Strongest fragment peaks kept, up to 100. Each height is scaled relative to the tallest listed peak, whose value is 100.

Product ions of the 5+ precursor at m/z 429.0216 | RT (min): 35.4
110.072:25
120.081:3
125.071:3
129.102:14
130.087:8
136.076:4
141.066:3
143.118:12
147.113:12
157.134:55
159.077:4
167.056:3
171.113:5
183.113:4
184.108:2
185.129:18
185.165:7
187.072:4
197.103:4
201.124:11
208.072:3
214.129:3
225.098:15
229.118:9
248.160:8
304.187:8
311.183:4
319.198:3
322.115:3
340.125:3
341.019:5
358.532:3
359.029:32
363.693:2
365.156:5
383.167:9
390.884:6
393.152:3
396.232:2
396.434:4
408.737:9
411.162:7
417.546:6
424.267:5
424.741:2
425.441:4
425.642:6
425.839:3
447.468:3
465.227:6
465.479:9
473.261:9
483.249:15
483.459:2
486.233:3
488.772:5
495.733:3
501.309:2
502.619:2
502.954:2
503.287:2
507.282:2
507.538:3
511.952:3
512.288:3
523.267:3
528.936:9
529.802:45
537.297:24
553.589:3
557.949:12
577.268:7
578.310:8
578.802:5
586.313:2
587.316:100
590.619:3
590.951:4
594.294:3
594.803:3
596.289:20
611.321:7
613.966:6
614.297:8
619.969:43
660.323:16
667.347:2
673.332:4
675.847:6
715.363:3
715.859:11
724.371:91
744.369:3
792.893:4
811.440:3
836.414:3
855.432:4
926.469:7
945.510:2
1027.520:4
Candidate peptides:
#1 ALVADSHPESERISMRQSK: 0.99
PTMs: none; Mass error: +1.0 ppm; Explained intensity: 40%; Bond coverage: 10 of 18; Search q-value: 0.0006; Protein: Spectrin beta chain, non-erythrocytic 1 (Sptbn1, Q62261); Taxon: Mus musculus
Marked peaks:
* 724.371 = y12 2+
* 157.134 = a2
* 619.969 = y16 3+
* 110.072 = immonium H
* 596.289 = y15 3+
* 185.129 = b2
* 483.249 = y12 3+
* 129.102 = y1-H2O
* 147.113 = y1
* 557.949 = y14 3+
* 715.859 = y12-NH3 2+
* 528.936 = y13 3+
* 130.087 = y1-NH3
* 411.162 = internal ADSH
* 611.321 = y10 2+
* 675.847 = y11 2+
* 792.893 = y13 2+
* 322.115 = internal DSH-H2O
* 715.363 = y12-H2O 2+
* 836.414 = y14 2+
* 340.125 = internal DSH
* 503.287 = y8 2+

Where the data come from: The biological source of the sample is Mus musculus. Experimental condition: strain: C57BL/10J; extract: SDS lysate, MED FASP LysC and trypsin digest. Protease used: trypsin. These are HCD spectra acquired on Q Exactive HF.